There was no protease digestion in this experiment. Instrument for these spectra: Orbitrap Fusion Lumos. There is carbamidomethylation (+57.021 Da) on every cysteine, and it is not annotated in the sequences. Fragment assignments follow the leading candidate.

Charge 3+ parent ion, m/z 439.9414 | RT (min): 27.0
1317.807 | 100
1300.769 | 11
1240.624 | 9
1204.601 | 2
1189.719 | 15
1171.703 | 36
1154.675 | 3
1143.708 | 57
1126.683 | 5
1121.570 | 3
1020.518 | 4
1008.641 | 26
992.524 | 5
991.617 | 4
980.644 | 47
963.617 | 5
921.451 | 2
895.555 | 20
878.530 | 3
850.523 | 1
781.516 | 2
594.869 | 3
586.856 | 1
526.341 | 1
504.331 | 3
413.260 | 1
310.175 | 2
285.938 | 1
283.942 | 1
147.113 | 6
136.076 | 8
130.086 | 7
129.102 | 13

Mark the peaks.
y1-H2O = 129.102, y1-NH3 = 130.086, immonium Y = 136.076, y1 = 147.113, y2 = 310.175, b3 = 413.260, b4 = 526.341, b6 = 781.516, b7-NH3 = 878.530, b7 = 895.555, a8 = 980.644, b8-NH3 = 991.617, b8 = 1008.641, a9 = 1143.708, b9-NH3 = 1154.675, b9 = 1171.703, p = 1317.807

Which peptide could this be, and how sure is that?
1. RQKLVRNIYK, 98%

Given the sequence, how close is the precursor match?
The theoretical value, m/z 439.9420, yields a relative error of -1.3 ppm.

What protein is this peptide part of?
Lymphoid-specific helicase (HELLS, Q9NRZ9), residues 309 to 318.